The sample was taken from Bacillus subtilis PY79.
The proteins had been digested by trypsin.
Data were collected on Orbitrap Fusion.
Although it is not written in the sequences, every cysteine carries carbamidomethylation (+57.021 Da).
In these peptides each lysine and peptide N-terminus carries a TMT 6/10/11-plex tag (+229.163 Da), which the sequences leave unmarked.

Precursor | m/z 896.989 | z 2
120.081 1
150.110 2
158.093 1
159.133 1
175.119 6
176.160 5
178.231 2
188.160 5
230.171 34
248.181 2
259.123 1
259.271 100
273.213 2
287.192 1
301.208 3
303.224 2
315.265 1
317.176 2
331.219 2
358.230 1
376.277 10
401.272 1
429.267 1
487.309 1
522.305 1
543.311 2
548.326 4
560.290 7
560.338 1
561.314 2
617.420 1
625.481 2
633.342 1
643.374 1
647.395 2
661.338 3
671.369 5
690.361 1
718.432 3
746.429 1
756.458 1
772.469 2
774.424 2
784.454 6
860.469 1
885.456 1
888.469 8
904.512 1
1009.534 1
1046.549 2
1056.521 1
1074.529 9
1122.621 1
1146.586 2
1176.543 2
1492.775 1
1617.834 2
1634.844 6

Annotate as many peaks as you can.
175.119  y1
522.305  y4
1009.534  y9
1122.621  y10
1492.775  y14
301.208  b1
358.230  b2
429.267  b3
543.311  b4
671.369  b5
784.454  b6
158.093  y1-NH3
633.342  y5-H2O
273.213  a1
401.272  a3
643.374  a5
756.458  a6
120.081  F immonium
230.171  cleaved tag

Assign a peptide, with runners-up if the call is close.
1. AGANQIIGTSEFISR (99%)

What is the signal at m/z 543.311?
The ion b4 gives the peak at m/z 543.311; it corresponds to the first 4 residues (AGAN), charge 1+.

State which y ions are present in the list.
y1, y4, y9, y10 and y14.

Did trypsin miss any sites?
No, none.